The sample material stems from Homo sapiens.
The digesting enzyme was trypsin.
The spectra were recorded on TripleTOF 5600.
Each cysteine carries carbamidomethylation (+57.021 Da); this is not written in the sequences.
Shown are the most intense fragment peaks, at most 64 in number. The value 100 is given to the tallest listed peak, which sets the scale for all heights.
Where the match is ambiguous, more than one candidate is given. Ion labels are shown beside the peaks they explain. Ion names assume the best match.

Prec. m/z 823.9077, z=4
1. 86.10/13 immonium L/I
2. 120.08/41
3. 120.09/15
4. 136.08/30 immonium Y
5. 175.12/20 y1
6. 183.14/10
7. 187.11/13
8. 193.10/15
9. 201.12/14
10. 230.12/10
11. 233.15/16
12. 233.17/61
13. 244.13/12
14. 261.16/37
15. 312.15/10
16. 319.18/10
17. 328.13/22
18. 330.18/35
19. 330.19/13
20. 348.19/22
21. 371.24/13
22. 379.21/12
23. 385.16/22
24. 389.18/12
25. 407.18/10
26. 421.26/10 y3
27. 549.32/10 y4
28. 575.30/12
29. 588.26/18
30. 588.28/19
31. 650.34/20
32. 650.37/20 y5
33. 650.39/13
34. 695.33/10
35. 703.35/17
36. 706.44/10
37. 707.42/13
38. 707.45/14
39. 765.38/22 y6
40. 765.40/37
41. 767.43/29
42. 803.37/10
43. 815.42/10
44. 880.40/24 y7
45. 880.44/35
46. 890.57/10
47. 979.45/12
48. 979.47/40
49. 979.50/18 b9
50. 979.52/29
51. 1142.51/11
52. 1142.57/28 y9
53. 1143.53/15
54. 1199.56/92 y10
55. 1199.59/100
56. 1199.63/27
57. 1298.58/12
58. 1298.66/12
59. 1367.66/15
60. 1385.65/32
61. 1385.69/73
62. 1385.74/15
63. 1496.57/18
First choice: YFSAAVSRPGRGEPRFIAMGYVDDTQFVR, probability 90%
Modifications: none | Theoretical neutral mass: 3291.6248 Da | Precursor mass error: -7.0 ppm | Explained intensity: 21% | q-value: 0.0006 | Precursor neutral mass: 3291.602 Da | Order not fixed by the main ion series: Y1-P9, G10-M19, Y21-V22, F27-V28